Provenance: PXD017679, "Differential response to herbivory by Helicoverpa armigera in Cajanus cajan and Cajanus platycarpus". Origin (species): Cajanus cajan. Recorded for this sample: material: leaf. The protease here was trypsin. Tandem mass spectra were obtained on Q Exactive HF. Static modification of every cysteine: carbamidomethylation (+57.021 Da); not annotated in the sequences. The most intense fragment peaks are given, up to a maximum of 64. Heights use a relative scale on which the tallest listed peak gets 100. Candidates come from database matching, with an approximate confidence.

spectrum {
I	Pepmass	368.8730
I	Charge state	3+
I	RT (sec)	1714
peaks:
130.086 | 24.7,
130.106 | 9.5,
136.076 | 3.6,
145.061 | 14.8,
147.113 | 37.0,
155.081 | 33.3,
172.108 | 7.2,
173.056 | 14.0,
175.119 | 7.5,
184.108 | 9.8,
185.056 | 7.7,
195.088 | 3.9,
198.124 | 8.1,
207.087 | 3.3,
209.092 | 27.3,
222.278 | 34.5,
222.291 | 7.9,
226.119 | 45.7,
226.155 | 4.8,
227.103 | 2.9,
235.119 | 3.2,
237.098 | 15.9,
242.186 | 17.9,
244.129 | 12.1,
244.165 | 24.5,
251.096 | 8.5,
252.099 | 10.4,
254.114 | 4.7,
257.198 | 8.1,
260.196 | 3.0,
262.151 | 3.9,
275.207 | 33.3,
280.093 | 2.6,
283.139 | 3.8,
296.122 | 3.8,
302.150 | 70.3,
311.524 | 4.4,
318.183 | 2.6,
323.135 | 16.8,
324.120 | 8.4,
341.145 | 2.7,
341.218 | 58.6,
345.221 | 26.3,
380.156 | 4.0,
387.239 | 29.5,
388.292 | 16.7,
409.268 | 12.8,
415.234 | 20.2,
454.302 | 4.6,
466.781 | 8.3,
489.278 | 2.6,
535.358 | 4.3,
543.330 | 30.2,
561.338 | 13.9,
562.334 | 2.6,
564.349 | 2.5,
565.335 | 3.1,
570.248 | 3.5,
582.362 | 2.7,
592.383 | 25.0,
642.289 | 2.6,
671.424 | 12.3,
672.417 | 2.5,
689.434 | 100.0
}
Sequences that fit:
1) GDDKPGFLKK - 99%
Modifications: none
Bond coverage: 8 of 9
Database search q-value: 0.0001
Source protein: Uncharacterized protein At4g01050 family (KK1_002305, A0A151SMS0)
Species: Cajanus cajan
Observed mass: 1103.597 Da
Annotation:
130.086,y1-NH3
145.061,a2
147.113,y1
173.056,b2
257.198,y2-H2O
275.207,y2
302.150,int. PGF
311.524,y8^3+
318.183,int. GFL
345.221,y6^2+
388.292,y3
409.268,y7^2+
415.234,int. PGFL
466.781,y8^2+
535.358,y4
543.330,int. PGFLK
570.248,b6
592.383,y5
689.434,y6